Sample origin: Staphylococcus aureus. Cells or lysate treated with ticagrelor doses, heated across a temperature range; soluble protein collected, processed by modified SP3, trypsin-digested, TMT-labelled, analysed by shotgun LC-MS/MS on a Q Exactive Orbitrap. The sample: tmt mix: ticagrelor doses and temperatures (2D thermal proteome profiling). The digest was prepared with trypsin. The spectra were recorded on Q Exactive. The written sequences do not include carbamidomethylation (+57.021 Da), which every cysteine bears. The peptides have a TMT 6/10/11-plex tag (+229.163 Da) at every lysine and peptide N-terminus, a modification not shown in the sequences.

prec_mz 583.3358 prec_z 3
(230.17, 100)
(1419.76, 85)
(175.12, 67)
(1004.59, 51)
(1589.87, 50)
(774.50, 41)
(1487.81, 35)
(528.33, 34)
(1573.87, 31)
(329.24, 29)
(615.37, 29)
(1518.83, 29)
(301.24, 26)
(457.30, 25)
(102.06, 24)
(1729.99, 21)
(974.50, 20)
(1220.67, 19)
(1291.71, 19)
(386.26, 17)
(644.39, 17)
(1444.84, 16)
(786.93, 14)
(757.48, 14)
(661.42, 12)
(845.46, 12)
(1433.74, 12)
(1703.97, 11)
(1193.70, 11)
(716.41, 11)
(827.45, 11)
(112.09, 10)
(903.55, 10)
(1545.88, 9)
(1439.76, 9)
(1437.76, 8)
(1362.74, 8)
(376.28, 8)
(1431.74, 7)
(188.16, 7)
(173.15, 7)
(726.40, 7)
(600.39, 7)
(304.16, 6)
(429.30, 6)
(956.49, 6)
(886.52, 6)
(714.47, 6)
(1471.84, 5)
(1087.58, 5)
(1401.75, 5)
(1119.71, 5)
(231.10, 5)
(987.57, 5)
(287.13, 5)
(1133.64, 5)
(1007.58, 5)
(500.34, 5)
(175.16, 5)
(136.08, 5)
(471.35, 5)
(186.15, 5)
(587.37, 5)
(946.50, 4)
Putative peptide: VGAASETELKER
Confidence: almost certain, 99%
Could also be: none found
Modified residues: only the fixed ones; Chemical formula: C69[13C]8H132N18[15N]2O25; Theoretical neutral mass: 1746.9882 Da; Mass error: -1.5 ppm; Cleavages seen: 11 of 11; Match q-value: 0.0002; Neutral mass: 1746.986 Da; Stretches of unproven order: none
Peak labels:
(230.17, 100) = cleaved tag
(1419.76, 85) = y11
(175.12, 67) = y1
(1004.59, 51) = y6
(1589.87, 50) = ?
(774.50, 41) = y4
(1487.81, 35) = ?
(528.33, 34) = b4
(1573.87, 31) = b11
(329.24, 29) = b1
(615.37, 29) = b5
(1518.83, 29) = ?
(301.24, 26) = a1
(457.30, 25) = b3
(102.06, 24) = imm E
(1729.99, 21) = ?
(974.50, 20) = b8
(1220.67, 19) = y8
(1291.71, 19) = y9
(386.26, 17) = b2
(644.39, 17) = y3-NH3
(1444.84, 16) = b10
(786.93, 14) = ?
(757.48, 14) = y4-NH3
(661.42, 12) = y3
(845.46, 12) = b7
(1433.74, 12) = ?
(1703.97, 11) = ?
(1193.70, 11) = ?
(716.41, 11) = ?
(827.45, 11) = b7-H2O
(112.09, 10) = imm R-NH3
(903.55, 10) = y5
(1545.88, 9) = a11
(1439.76, 9) = ?
(1437.76, 8) = ?
(1362.74, 8) = y10
(376.28, 8) = ?
(1431.74, 7) = ?
(188.16, 7) = ?
(173.15, 7) = ?
(726.40, 7) = b6-H2O
(600.39, 7) = internal-ELK
(304.16, 6) = y2
(429.30, 6) = a3
(956.49, 6) = b8-H2O
(886.52, 6) = y5-NH3
(714.47, 6) = ?
(1471.84, 5) = ?
(1087.58, 5) = b9
(1401.75, 5) = y11-H2O
(1119.71, 5) = ?
(231.10, 5) = internal-ET
(987.57, 5) = y6-NH3
(287.13, 5) = y2-NH3
(1133.64, 5) = y7
(1007.58, 5) = ?
(500.34, 5) = a4
(175.16, 5) = ?
(136.08, 5) = ?
(471.35, 5) = internal-LK
(186.15, 5) = ?
(587.37, 5) = a5
(946.50, 4) = a8